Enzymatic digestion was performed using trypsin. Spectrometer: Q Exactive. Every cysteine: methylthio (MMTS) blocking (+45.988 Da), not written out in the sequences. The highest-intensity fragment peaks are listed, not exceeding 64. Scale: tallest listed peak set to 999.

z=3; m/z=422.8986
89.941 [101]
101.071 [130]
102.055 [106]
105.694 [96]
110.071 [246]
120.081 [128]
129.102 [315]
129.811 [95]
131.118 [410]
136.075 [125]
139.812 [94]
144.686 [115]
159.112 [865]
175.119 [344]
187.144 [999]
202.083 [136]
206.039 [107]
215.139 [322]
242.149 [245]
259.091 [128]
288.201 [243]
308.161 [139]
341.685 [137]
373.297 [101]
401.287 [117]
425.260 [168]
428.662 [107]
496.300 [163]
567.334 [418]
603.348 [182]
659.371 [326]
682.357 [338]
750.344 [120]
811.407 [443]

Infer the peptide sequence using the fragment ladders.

Converting the precursor at m/z 422.8986 (3+) to neutral mass gives 1265.674 Da.

Take water plus a proton (19.018) as the start and read the y series from the C-terminus:
y1 175.119: +156.101 = R
y2 288.201: +113.082 = L/I
y3 425.260: +137.059 = H
y4 496.300: +71.040 = A
y5 567.334: +71.034 = A
y6 682.357: +115.023 = D
y7 811.407: +129.050 = E
The gap from the last y ion to the whole peptide (MH+) is 455.27, which corresponds to an unread stretch

So far the sequence reads <455.27>EDAAHLR, with masses in place of the unread parts. Leu and Ile weigh the same, so both are written L.

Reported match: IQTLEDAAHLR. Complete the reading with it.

The gap of 455.27 is IQTL, calculated 455.274.
Whole peptide: calculated 1265.673 Da, measured 1265.674.

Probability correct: 99%
Peak identities: 101.071: imm. Q, 102.055: imm. E, 110.071: imm. H, 175.119: y(1), 242.149: b(2), 288.201: y(2), 341.685: y(6)(2+), 425.260: y(3), 496.300: y(4), 567.334: y(5), 682.357: y(6), 811.407: y(7)